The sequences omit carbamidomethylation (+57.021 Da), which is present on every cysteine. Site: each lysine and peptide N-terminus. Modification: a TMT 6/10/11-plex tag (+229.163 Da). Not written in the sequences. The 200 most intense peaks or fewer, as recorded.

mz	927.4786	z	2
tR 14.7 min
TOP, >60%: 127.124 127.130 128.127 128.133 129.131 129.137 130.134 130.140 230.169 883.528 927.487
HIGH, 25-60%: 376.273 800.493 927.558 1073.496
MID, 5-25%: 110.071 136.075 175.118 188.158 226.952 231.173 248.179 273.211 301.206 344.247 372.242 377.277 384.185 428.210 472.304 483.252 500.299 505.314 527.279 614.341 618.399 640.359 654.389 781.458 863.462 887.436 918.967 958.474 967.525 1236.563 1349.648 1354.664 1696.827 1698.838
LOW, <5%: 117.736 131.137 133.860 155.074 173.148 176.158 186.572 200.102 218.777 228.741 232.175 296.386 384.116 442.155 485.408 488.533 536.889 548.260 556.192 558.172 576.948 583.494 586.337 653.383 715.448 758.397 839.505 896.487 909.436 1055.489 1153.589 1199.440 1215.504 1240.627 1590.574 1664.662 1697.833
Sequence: AAQNSGEADYIEK - 0.99
Elemental formula: C74[13C]8H130N18[15N]2O28
Mass error: -7.9 ppm
Intensity explained: 69%
Bond coverage: 12 of 12
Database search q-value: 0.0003
Observed mass: 1852.943 Da
Residues whose order the peaks leave open: none
Interpreted peaks:
- 376.273: y1
- 505.314: y2
- 618.399: y3
- 781.458: y4
- 896.487: y5
- 967.525: y6
- 1153.589: y8
- 1240.627: y9
- 1354.664: y10
- 301.206: b1
- 372.242: b2
- 500.299: b3
- 614.341: b4
- 758.397: b6
- 887.436: b7
- 958.474: b8
- 1073.496: b9
- 1236.563: b10
- 1349.648: b11
- 1055.489: b9-H2O
- 273.211: a1
- 344.247: a2
- 472.304: a3
- 918.967: precursor-NH3^2
- 200.102: internal-AQ
- 136.075: immonium Y
- 230.169: cleaved tag
- 127.124: reporter ion
- 127.130: reporter ion
- 128.127: reporter ion
- 128.133: reporter ion
- 129.131: reporter ion
- 129.137: reporter ion
- 130.134: reporter ion
- 130.140: reporter ion
- 131.137: reporter ion
- 231.173: cleaved tag+i
- 232.175: cleaved tag+2i
- 377.277: y1+i

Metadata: Digest: trypsin. Ions fragmented via HCD.